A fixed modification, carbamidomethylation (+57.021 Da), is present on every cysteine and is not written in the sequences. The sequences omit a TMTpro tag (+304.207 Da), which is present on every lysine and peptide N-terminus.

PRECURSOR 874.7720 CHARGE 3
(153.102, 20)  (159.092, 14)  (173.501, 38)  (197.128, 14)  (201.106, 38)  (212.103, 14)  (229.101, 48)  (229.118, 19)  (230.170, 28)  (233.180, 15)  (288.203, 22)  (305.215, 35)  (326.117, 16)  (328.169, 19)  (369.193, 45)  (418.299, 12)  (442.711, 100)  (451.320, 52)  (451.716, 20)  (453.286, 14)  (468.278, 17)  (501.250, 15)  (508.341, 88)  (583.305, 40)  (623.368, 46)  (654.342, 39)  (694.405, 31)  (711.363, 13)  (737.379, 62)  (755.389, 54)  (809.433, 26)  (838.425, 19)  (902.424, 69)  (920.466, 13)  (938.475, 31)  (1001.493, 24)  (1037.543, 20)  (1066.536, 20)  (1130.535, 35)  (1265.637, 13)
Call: YDATM[Oxidation]VEINPMVEDADGK
Assignment confidence: secure
Alternative assignments: none
Mods: oxidation on M5
Calculated monoisotopic mass: 2621.2850 Da
Matched intensity: 69%
Cleavages seen: 15 of 17
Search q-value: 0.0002
Measured neutral mass: 2621.294 Da
Peak labels:
508.341 → y2
902.424 → b5
737.379 → b4-H2O
755.389 → b4
451.320 → y1
229.101 → int PM
623.368 → y3
583.305 → b2
654.342 → b3
201.106 → int PM-CO
1130.535 → b7
305.215 → whole tag
694.405 → y4
938.475 → y6
809.433 → y5
1001.493 → b6
1037.543 → y7
1066.536 → b7-CH4SO
328.169 → int PMV
229.118 → int VE
838.425 → b5-CH4SO
468.278 → b1
212.103 → int NP
1265.637 → y9
920.466 → y6-H2O

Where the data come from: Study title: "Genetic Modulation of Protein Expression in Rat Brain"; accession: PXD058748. Source organism: Rattus norvegicus. Recorded for this sample: material: whole brain. Protease: trypsin. The spectra come from Orbitrap Fusion, and fragmentation was by HCD.